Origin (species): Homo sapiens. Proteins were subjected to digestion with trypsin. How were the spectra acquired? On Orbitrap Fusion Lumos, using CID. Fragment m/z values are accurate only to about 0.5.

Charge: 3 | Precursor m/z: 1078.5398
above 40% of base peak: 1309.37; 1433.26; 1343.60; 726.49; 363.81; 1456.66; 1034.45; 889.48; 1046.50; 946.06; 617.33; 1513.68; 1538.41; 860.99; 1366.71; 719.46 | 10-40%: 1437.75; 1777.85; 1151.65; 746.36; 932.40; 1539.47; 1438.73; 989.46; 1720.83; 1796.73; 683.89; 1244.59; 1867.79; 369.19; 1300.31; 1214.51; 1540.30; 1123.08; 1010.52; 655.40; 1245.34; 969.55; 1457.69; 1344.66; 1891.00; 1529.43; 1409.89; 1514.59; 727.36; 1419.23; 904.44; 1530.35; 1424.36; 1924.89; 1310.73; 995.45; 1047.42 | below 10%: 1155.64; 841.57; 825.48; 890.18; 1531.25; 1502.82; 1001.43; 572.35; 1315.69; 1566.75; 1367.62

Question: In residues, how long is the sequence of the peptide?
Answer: The peptide is 27 residues long.

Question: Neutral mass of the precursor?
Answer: 3232.598 Da; that is (m/z − 1.00728) times 3.

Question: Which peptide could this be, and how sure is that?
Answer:
* [TMT6plex]-QGSDEWGGPAELGPGEAGPGWQDK[TMT6plex]PPR - 95%

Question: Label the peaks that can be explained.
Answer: 1309.37 [y23^2] | 1433.26 [b24^2] | 1343.60 [b11] | 726.49 [y4] | 363.81 [y4^2] | 1456.66 [b12] | 889.48 [y15^2] | 1046.50 [b8 or y18^2] | 946.06 [y16^2] | 617.33 [b4] | 1513.68 [b13] | 860.99 [y14^2] | 1366.71 [y10] | 719.46 [y11^2] | 1437.75 [y11] | 1777.85 [y15] | 1151.65 [y21^2] | 746.36 [b5] | 932.40 [b6] | 989.46 [b7] | 1720.83 [y14] | 1796.73 [b16] | 683.89 [y10^2] | 1244.59 [y22^2] | 1867.79 [b17] | 369.19 [y3] | 1300.31 [y23-H2O^2] | 1214.51 [b10] | 1123.08 [y20^2] | 1010.52 [y17^2] | 655.40 [y9^2] | 969.55 [y6] | 1457.69 [b12 isotope] | 1344.66 [b11 isotope] | 1891.00 [y16] | 1514.59 [b13 isotope] | 727.36 [y4 isotope] | 904.44 [a6] | 1424.36 [b24-H2O^2] | 1924.89 [b18] | 1155.64 [y7] | 841.57 [y5] | 825.48 [b15-H2O^2] | 572.35 [b9^2] | 1566.75 [y12] | 1367.62 [y10 isotope]

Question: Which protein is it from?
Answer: Protein Smaug homolog 2 (SAMD4B, Q5PRF9), residues 170 to 196.

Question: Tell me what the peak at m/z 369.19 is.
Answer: The m/z 369.19 peak is y3, meaning the last 3 residues (PPR), charge 1+.

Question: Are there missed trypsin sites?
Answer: Missed sites: 0.

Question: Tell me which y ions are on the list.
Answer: y3, y4, y5, y6, y7, y9, y10, y11, y12, y14, y15, y16, y17, y20, y21, y22 and y23.